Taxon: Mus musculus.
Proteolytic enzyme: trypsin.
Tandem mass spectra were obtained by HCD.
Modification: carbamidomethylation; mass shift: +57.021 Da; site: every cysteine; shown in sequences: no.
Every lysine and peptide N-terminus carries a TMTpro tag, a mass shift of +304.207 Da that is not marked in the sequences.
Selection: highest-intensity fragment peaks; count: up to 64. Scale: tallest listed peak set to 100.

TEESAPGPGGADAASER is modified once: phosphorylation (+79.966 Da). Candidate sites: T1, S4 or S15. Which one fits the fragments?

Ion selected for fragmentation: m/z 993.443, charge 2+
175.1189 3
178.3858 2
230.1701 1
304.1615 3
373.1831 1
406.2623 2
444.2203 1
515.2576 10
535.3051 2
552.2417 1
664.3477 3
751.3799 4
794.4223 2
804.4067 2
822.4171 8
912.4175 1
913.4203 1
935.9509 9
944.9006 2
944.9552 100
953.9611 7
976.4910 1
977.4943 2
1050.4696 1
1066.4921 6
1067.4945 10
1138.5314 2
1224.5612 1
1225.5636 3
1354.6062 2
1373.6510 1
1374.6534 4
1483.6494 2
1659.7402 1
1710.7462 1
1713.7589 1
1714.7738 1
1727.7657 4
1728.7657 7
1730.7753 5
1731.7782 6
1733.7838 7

The site is S15: TEESAPGPGGADAAS(+79.97)ER. The assignment to S15 agrees with b4 at 751.3799, b5 at 822.4171 and b7 at 976.4910, while the assignment to S4 does not. Modification at S15 explains b3 at 664.3477, b4 at 751.3799 and b5 at 822.4171; modification at T1 does not.

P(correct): 0.99
Explained peaks:
y1: 175.1189
y2: 304.1615
b1: 406.2623
b2: 535.3051
b3: 664.3477
b4: 751.3799
b5: 822.4171
b7: 976.4910
b12: 1373.6510
y3-H3PO4: 373.1831
y4-H3PO4: 444.2203
y5-H3PO4: 515.2576
y10-H3PO4: 912.4175
y12-H3PO4: 1066.4921
y14-H3PO4: 1224.5612
b5-H2O: 804.4067
a5: 794.4223
b7 M+1: 977.4943